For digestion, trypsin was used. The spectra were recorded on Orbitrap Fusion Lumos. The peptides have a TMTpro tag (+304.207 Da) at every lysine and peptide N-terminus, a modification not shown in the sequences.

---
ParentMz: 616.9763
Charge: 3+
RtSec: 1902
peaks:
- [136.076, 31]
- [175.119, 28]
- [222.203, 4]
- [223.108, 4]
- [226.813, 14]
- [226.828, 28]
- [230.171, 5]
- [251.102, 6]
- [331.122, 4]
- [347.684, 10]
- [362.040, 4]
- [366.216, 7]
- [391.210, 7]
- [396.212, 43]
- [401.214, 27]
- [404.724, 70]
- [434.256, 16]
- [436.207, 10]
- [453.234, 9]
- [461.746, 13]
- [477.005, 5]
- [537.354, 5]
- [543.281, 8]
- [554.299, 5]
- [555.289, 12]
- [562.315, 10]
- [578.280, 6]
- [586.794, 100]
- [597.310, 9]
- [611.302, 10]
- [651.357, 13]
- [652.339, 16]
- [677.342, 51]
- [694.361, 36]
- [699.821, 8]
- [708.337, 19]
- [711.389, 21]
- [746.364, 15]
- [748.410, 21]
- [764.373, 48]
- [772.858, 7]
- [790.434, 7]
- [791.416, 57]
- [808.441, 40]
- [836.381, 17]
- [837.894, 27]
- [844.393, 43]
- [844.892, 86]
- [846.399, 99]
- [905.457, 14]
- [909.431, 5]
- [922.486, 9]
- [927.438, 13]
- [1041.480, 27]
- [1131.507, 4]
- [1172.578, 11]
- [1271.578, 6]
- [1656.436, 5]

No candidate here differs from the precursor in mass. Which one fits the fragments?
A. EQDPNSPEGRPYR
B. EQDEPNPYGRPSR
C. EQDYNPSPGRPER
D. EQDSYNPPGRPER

Select D (EQDSYNPPGRPER).

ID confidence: 0.99
Peak identities: y10^2 = 586.794; y7^2 = 404.724; y7-NH3 = 791.416; b3 = 677.342; b4 = 764.373; y7-NH3^2 = 396.212; y7 = 808.441; y6-NH3 = 694.361; Imm-Y = 136.076; y1 = 175.119; b6 = 1041.480; y3 = 401.214; y6 = 711.389; y12^2 = 708.337; b1 = 434.256; b4-H2O = 746.364; y8-NH3 = 905.457; b5 = 927.438; y8^2 = 461.746; y10 = 1172.578; y6-NH3^2 = 347.684; b2 = 562.315; p-NH3^3 = 611.302; y8 = 922.486; y8-NH3^2 = 453.234; y5-NH3 = 597.310; y9^2 = 543.281; y12-NH3^2 = 699.821; y7-H2O = 790.434; int(SY) = 251.102; y10-NH3^2 = 578.280; b5-H2O = 909.431; int(SY-CO) = 223.108; int(QDS) = 331.122